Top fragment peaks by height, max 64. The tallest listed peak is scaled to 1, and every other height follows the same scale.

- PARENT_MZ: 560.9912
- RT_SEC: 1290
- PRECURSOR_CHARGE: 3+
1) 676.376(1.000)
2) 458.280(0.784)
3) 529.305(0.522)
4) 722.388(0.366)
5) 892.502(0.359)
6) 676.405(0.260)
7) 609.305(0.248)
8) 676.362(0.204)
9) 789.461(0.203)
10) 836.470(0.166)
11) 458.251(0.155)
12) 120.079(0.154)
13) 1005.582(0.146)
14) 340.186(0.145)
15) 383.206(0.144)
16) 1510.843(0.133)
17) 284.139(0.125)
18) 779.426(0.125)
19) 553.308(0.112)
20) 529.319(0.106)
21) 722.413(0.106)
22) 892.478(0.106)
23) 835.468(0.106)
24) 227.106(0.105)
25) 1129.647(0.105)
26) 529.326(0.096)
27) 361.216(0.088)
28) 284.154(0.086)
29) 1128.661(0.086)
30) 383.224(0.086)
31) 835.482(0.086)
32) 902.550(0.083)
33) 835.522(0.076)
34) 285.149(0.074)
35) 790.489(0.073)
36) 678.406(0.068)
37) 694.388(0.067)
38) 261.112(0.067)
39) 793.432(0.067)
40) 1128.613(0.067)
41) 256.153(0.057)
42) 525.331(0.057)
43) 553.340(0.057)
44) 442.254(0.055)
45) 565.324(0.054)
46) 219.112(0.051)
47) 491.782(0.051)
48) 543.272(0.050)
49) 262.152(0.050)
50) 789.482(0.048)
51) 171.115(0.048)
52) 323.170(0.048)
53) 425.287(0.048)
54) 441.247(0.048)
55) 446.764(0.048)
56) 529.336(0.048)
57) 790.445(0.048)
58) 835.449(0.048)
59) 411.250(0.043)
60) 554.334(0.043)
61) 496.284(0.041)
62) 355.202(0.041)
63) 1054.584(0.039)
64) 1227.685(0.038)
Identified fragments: y2 +SR = 262.152, y3 +V = 361.216, y4 +P = 458.280, y5 +A = 529.305, y6 +F = 676.376, y7 +I = 789.461, y8 +L = 902.550, y10 +PE = 1128.661, y13 +PWV = 1510.843, b2 +VA = 171.115, b5 +PWV = 553.308, b8 +PEL = 892.502, b9 +I = 1005.582, y4-NH3 = 441.247, y5-H2O²⁺ = 256.153, internal-FA = 219.112, internal-PW = 284.139, internal-PEL = 340.186, internal-APVS = 355.202, internal-PWV = 383.206, internal-PWVPE = 609.305, internal-PWVPEL = 722.388, imm. F = 120.079
Peptide call: VAPWVPELIFAPVSR (prob. 99%)
Mods: none; Precursor mass error: +7.0 ppm; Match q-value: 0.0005; Measured neutral mass: 1679.952 Da

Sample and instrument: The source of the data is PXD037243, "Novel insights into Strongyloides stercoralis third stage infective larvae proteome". The sample was obtained from Strongyloides stercoralis. The sample: material: infective third-stage larvae (iL3); time: 3 days agar plate culture; extract: RapiGest SF in TEAB lysate, tryptic digest. Digestion of the proteins employed trypsin. The instrument in this experiment was TripleTOF 5600.